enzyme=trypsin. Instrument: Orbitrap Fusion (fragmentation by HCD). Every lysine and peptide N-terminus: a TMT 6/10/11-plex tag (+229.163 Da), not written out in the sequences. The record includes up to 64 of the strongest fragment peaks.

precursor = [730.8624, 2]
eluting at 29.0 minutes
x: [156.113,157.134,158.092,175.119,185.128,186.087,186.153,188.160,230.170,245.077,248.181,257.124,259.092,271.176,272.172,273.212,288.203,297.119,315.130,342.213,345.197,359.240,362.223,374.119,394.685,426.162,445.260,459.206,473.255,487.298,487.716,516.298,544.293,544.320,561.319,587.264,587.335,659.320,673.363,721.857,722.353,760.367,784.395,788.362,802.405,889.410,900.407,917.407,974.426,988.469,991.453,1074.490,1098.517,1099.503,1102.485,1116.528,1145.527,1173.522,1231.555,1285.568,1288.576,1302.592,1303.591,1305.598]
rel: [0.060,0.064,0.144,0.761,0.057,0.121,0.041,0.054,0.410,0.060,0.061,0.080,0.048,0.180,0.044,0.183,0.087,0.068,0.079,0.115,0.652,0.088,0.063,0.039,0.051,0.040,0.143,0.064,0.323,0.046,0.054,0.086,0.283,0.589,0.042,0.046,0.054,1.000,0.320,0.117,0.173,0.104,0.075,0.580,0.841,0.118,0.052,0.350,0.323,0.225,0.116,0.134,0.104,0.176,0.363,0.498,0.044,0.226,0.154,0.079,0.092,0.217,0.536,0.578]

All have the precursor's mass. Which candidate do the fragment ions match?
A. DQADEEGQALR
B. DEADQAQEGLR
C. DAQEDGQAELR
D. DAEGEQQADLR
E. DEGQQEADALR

Answer: A (DQADEEGQALR). In terms of matched b and y ions, the counts are 18 for A, 7 for B, 8 for C, 5 for D and 9 for E.

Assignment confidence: 99%
Peak labels: {"b(4)": 659.32, "y(7)": 802.41, "y(1)": 175.12, "b(1)": 345.20, "y(5)": 544.32, "b(5)": 788.36, "y(10)": 1116.53, "whole tag": 230.17, "b(8)": 1102.49, "b(6)": 917.41, "b(2)": 473.26, "b(7)": 974.43, "y(6)": 673.36, "b(3)": 544.29, "b(9)": 1173.52, "y(9)": 988.47, "y(2)-NH3": 271.18, "y(10)-NH3": 1099.50, "precursor-NH3^2": 722.35, "y(1)-NH3": 158.09, "a(2)": 445.26, "a(8)": 1074.49, "GQ internal": 186.09, "a(6)": 889.41, "precursor-H2O^2": 721.86, "y(3)-NH3": 342.21, "y(10)-H2O": 1098.52, "a(5)": 760.37, "y(3)": 359.24, "y(2)": 288.20, "a(3)": 516.30, "GQA internal": 257.12, "QAD internal": 315.13, "y(7)-H2O": 784.40, "AL-CO internal": 157.13, "DE internal": 245.08, "AL internal": 185.13, "y(8)-NH3": 900.41, "EE internal": 259.09, "y(4)": 487.30, "a(9)": 1145.53, "DEE internal": 374.12}